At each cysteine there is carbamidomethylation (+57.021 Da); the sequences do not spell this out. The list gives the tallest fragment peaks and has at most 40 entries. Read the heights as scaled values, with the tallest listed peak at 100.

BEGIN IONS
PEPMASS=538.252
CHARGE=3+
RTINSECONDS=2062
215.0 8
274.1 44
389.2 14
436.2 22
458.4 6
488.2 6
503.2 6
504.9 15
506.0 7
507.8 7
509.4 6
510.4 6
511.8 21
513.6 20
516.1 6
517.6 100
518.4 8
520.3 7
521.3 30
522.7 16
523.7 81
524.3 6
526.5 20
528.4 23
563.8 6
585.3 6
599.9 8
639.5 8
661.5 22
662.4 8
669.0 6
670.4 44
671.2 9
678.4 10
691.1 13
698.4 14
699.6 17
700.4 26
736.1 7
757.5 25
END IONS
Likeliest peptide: VDSLLGITSADVDVR + an iron(III) ion in place of three protons (+52.911 Da) (site open) (confidence 0.90)
Measured neutral mass: 1611.734 Da
Fragment ions: {"274.1": "y2 +VR", "389.2": "y3 +D", "488.2": "y4 +V", "458.4": "y8++", "599.9": "y11++ +LGI", "757.5": "y14++ +DSL", "215.0": "b2 +VD", "528.4": "b5 +SLL", "585.3": "b6 +G", "698.4": "b7 +I", "670.4": "b13++", "661.5": "b13-H2O++"}

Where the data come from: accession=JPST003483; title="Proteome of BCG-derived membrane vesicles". This sample is of Mycobacterium tuberculosis variant bovis BCG origin. Sample conditions: strain: BCG; material: membrane vesicles; extract: SDS-PAGE in-gel tryptic digest. The sample was digested using trypsin. Run on LTQ Orbitrap Velos Pro. Fragment tolerance: 0.5 m/z.